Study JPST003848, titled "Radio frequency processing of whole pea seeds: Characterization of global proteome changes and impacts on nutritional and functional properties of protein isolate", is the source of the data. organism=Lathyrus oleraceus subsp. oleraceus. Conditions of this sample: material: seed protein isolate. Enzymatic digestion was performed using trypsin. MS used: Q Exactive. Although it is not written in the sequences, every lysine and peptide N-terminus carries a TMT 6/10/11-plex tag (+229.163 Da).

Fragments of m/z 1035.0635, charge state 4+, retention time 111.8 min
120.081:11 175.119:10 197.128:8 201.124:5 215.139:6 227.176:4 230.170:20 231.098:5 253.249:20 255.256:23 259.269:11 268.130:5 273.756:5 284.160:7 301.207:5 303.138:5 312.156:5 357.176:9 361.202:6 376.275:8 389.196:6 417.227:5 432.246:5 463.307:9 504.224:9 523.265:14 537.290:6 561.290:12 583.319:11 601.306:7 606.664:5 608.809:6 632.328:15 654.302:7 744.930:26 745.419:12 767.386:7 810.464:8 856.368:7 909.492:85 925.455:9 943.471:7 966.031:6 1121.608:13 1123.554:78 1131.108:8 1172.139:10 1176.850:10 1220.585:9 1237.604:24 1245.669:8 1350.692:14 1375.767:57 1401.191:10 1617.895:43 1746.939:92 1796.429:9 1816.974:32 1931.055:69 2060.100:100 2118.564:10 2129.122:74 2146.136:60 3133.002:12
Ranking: {"AMEAISEGKLEEAIESLTEAIILNPTSAIMYANR": "90%"}
Modifications: only the fixed ones
Molecular formula: C175[13C]8H304N42[15N]2O59S2
Calculated monoisotopic mass: 4136.1791 Da
Precursor mass error: +11.1 ppm
Cleavages seen: 21 of 33
Precursor neutral mass: 4136.225 Da
Residues whose order the peaks leave open: S6-K9, S16-E19, A20-I22, P25-T26, S27-A28, Y31-N33
Identified fragments:
120.081 11 unassigned
175.119 10 y1
197.128 8 int. LT-H2O
201.124 5 int. IS
215.139 6 int. LT
227.176 4 int. II
230.170 20 whole tag
231.098 5 int. TE
253.249 20 unassigned
255.256 23 unassigned
259.269 11 unassigned
268.130 5 unassigned
273.756 5 unassigned
284.160 7 unassigned
301.207 5 b1
303.138 5 unassigned
312.156 5 unassigned
357.176 9 int. PTSA
361.202 6 unassigned
376.275 8 unassigned
389.196 6 unassigned
417.227 5 unassigned
432.246 5 b2
463.307 9 unassigned
504.224 9 unassigned
523.265 14 y4
537.290 6 unassigned
561.290 12 b3
583.319 11 unassigned
601.306 7 int. PTSAIM
606.664 5 unassigned
608.809 6 unassigned
632.328 15 b4
654.302 7 y5
744.930 26 b10++
745.419 12 b5
767.386 7 y6
810.464 8 unassigned
856.368 7 unassigned
909.492 85 b13++
925.455 9 y8
943.471 7 b7-H2O
966.031 6 b14++
1121.608 13 b17-H2O++
1123.554 78 y10
1131.108 8 unassigned
1172.139 10 b18-H2O++
1176.850 10 unassigned
1220.585 9 y11-NH3
1237.604 24 y11
1245.669 8 b19++
1350.692 14 y12
1375.767 57 b9
1401.191 10 unassigned
1617.895 43 b11
1746.939 92 b12
1796.429 9 unassigned
1816.974 32 unassigned
1931.055 69 b14
2060.100 100 b15
2118.564 10 unassigned
2129.122 74 b16-H2O
2146.136 60 unassigned
3133.002 12 unassigned